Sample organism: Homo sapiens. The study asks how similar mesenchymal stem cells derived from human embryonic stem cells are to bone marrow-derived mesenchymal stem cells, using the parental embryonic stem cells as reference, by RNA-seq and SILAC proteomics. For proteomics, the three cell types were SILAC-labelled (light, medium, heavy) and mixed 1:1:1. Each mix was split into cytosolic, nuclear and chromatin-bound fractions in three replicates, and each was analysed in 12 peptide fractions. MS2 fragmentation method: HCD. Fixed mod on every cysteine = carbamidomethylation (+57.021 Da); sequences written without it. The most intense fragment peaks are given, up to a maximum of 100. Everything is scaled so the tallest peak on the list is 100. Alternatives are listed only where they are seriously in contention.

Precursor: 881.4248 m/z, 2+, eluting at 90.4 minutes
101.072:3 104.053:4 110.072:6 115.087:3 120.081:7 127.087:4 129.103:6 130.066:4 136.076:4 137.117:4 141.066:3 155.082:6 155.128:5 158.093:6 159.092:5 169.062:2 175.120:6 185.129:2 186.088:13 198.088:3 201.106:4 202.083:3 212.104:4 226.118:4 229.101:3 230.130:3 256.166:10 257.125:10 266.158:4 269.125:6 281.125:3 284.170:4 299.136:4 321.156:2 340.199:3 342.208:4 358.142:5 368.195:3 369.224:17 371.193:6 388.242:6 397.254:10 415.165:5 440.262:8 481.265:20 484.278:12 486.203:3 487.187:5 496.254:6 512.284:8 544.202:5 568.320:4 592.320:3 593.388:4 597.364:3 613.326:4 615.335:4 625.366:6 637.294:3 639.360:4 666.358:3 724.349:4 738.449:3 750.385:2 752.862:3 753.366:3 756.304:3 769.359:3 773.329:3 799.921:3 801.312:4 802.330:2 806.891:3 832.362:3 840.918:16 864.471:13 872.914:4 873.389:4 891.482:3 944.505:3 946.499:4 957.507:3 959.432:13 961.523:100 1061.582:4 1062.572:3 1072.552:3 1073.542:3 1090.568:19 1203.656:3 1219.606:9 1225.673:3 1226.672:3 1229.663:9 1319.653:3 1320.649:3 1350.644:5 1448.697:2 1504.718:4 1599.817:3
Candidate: WAGPMEEPPQAQAPPR - 0.99
Molecular formula: C78H116N22O23S | Theoretical neutral mass: 1760.8304 Da | Error: +2.6 ppm | Matched intensity: 51% | Bonds covered: 12 of 15 | Order not fixed by the main ion series: W1-A2, P9-Q10
Fragment matches: 101.072 -> immonium Q, 104.053 -> immonium M, 127.087 -> int GP-28, 155.082 -> int GP, 158.093 -> y1-17, 159.092 -> immonium W, 175.120 -> y1, 201.106 -> int PM-28, 226.118 -> int PQ, 229.101 -> int PM, 230.130 -> a2, 358.142 -> int PME, 368.195 -> int AQAP, 369.224 -> y3, 415.165 -> int GPME, 440.262 -> y4, 481.265 -> y9(2+), 487.187 -> int PMEE, 496.254 -> int PQAQA, 568.320 -> y5, 639.360 -> y6, 724.349 -> y13(2+), 750.385 -> y7-17, 752.862 -> y14(2+), 753.366 -> y14(2+) isotope, 773.329 -> a7, 801.312 -> b7, 864.471 -> y8, 872.914 -> precursor-17(2+), 944.505 -> y9-17, 961.523 -> y9, 1072.552 -> y10-18, 1073.542 -> y10-17, 1090.568 -> y10, 1219.606 -> y11, 1350.644 -> y12, 1504.718 -> y14